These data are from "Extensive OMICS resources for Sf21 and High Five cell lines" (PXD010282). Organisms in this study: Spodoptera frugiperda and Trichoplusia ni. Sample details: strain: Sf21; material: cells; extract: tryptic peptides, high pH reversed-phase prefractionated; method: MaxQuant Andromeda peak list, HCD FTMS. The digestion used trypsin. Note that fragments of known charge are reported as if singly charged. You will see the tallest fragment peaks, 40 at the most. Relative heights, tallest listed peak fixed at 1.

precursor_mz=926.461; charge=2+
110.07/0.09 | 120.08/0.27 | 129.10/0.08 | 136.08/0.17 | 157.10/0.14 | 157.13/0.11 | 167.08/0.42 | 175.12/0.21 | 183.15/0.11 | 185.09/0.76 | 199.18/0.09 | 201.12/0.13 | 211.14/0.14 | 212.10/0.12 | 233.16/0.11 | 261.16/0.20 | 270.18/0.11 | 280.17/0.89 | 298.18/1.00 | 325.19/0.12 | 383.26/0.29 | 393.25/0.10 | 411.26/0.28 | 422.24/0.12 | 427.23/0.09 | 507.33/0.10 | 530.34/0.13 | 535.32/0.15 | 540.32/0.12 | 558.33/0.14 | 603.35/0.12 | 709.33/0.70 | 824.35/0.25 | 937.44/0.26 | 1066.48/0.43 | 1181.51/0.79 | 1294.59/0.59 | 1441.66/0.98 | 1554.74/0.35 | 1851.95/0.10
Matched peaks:
* 175.12 = y(1) +R
* 709.33 = y(6)
* 824.35 = y(7) +D
* 937.44 = y(8) +I
* 1066.48 = y(9) +E
* 1181.51 = y(10) +D
* 1294.59 = y(11) +I
* 1441.66 = y(12) +F
* 1554.74 = y(13) +I
* 185.09 = b(2) +PS
* 298.18 = b(3) +I
* 411.26 = b(4) +I
* 558.33 = b(5) +F
* 167.08 = b(2)-H2O
* 280.17 = b(3)-H2O
* 393.25 = b(4)-H2O
* 540.32 = b(5)-H2O
* 157.10 = a(2)
* 270.18 = a(3)
* 383.26 = a(4)
* 530.34 = a(5)
* 201.12 = SI internal
* 120.08 = imm(F)
Assignment: PSIIFIDEIDSLC(+57.02)SSR [99%]
Formula: C80H130N20O28S | Calculated monoisotopic mass: 1850.9084 Da | Explained intensity: 82% | Cleavages seen: 10 of 15 | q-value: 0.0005 | From protein: vesicle-fusing ATPase (Vps4, G3LZX7) | Organism: Spodoptera frugiperda | Precursor neutral mass: 1850.907 Da